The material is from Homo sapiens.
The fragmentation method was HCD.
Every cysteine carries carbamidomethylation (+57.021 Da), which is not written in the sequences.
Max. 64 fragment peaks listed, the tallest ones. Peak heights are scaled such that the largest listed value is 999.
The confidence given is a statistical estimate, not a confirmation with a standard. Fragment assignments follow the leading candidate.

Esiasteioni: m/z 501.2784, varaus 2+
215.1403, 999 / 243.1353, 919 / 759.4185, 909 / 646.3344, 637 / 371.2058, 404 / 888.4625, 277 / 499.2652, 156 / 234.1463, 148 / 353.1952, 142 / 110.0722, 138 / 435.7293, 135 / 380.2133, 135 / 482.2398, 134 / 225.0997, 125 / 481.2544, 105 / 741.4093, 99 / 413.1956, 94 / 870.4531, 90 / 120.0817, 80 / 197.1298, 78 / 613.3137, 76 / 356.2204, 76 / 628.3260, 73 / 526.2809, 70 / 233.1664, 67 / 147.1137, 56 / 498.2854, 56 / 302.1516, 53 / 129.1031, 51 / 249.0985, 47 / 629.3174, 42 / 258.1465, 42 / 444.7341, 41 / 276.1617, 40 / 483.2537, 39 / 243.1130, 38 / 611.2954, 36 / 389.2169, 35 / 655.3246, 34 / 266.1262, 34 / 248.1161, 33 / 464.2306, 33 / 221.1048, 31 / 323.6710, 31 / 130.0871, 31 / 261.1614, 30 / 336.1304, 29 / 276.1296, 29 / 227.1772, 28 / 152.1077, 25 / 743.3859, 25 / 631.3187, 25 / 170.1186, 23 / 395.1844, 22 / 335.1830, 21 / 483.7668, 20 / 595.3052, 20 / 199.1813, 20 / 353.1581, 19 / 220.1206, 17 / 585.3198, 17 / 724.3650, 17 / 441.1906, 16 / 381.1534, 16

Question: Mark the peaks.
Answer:
immonium H 110.0722
immonium F 120.0817
y1-H2O 129.1031
y1-NH3 130.0871
y1 147.1137
a2 215.1403
internal HS 225.0997
internal IF-CO 233.1664
y2 234.1463
b2 243.1353
internal IF 261.1614
internal QH 266.1262
y5++ 323.6710
internal QHS 353.1581
y3-H2O 353.1952
b3 356.2204
y3 371.2058
y6++ 380.2133
internal FQH 413.1956
y7-H2O++ 435.7293
y7++ 444.7341
y4-H2O 481.2544
y4-NH3 482.2398
y4 499.2652
internal IFQH 526.2809
y5-H2O 628.3260
y5 646.3344
y6-H2O 741.4093
y6 759.4185
y7-H2O 870.4531
y7 888.4625

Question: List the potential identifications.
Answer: LEIFQHSK [99%]

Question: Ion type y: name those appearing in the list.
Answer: y1, y2, y3, y4, y5, y6 and y7.